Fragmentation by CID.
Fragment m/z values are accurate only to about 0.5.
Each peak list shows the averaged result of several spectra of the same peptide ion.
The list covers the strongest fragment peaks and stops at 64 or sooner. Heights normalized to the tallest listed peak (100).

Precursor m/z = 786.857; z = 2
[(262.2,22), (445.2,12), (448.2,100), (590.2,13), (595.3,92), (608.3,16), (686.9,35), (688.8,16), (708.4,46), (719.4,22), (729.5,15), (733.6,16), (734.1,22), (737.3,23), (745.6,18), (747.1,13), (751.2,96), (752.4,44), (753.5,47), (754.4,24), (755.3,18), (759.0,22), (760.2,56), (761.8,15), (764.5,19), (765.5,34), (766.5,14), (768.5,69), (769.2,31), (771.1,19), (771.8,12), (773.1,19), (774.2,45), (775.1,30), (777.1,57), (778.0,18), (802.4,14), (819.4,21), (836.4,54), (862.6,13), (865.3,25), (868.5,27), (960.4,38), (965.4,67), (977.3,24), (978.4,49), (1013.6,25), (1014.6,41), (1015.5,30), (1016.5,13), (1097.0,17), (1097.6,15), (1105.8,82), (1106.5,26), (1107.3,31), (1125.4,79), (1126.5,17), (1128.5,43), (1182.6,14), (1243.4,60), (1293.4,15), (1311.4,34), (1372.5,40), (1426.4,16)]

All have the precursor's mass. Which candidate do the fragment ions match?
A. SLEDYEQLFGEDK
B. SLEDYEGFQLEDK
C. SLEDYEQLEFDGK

A

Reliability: high, 99%
Ions assigned: 448.2 = y4, 595.3 = y5, 1125.4 = b9, 965.4 = y8, 1243.4 = y10, 836.4 = y7, 978.4 = b8, 708.4 = y6, 1128.5 = y9, 1372.5 = y11, 960.4 = b8-H2O, 686.9 = y11^2, 1311.4 = b11, 865.3 = b7, 737.3 = b6, 262.2 = y2, 719.4 = b6-H2O, 819.4 = y7-NH3, 1126.5 = b9 isotope, 1426.4 = b12, 608.3 = b5, 1293.4 = b11-H2O, 1182.6 = b10, 590.2 = b5-H2O, 445.2 = b4